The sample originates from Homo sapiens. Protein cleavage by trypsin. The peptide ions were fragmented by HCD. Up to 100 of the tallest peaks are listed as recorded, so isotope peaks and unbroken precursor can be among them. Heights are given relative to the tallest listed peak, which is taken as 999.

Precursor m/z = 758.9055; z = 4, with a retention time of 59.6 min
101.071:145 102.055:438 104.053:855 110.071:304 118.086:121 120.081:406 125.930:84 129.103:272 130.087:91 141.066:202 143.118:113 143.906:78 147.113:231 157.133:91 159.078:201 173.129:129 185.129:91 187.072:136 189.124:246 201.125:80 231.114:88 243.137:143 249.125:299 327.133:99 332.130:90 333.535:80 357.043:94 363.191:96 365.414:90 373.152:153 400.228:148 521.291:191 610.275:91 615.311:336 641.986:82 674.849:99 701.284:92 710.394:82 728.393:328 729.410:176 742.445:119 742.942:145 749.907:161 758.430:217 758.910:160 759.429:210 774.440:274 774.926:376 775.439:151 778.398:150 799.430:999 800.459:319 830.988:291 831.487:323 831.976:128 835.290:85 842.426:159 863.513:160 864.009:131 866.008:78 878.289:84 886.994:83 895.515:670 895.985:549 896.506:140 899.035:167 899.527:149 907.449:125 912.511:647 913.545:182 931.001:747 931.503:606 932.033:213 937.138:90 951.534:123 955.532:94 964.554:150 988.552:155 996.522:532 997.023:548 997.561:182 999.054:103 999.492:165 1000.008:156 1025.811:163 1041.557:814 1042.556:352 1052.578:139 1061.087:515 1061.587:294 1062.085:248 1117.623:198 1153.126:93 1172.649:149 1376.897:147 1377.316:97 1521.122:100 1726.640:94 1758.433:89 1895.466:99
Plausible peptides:
- KTQEQLALEMAELTARISQLEM[Oxidation]ARQK - very likely, 90%
Modified residues: oxidation on M22 | Theoretical neutral mass: 3031.5794 Da | Error: +4.4 ppm | Backbone bonds with an ion: 7 of 25 | Organism: Homo sapiens | Measured neutral mass: 3031.593 Da
Assignments:
101.071  immonium Q
102.055  immonium E
104.053  immonium M
129.103  y1-H2O
130.087  y1-NH3
147.113  y1
332.130  int EMA
615.311  b5
728.393  b6
799.430  b7
912.511  b8
931.001  y16 2+
931.503  y16 2+ isotope
955.532  y8-CH4SO
996.522  y17 2+
997.023  y17 2+ isotope
1041.557  b9
1042.556  b9 isotope